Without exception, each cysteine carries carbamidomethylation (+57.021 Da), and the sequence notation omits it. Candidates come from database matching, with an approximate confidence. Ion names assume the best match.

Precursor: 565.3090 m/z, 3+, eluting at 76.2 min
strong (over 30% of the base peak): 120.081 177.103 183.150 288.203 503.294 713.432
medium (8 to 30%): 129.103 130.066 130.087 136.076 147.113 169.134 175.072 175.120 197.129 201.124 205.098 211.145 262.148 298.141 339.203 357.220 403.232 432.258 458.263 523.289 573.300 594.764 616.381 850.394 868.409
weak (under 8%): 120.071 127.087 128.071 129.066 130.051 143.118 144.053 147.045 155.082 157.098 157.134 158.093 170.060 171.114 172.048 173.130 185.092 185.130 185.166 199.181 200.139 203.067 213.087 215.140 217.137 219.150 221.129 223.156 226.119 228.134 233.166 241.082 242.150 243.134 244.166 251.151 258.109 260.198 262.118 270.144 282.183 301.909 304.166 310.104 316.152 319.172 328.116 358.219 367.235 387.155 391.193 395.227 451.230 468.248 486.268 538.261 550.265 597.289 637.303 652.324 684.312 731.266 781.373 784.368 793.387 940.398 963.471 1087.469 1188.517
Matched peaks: 157.098 a2; 158.093 y1-NH3; 175.120 y1; 185.092 b2; 282.183 int. PIA; 319.172 y3; 339.203 int. PIQ; 357.220 y7 2+; 367.235 a4; 387.155 int. QEE; 395.227 b4; 432.258 y4; 468.248 int. PIQE; 486.268 y5-NH3; 503.294 y5; 523.289 b5; 597.289 int. PIQEE; 616.381 y6; 652.324 b6; 713.432 y7; 781.373 b7; 850.394 b8-H2O; 868.409 b8; 963.471 b9-H2O
Plausible peptides:
* PSPIQEESIPIALSGR: 99%
Modifications: none
Calculated monoisotopic mass: 1692.9046 Da
Precursor error: +0.3 ppm
Share of listed intensity explained: 33%
Cleavages seen: 12 of 15
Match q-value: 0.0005
Neutral mass: 1692.905 Da

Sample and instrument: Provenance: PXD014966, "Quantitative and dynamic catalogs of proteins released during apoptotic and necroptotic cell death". This one is from Homo sapiens. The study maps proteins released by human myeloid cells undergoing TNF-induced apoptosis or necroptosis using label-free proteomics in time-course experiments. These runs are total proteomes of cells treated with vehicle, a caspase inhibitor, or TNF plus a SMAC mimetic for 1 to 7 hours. Sample conditions: treatment: vehicle (DMSO); time: 7 h; method: label-free. Digestion was done with trypsin. Peptides were fragmented with HCD.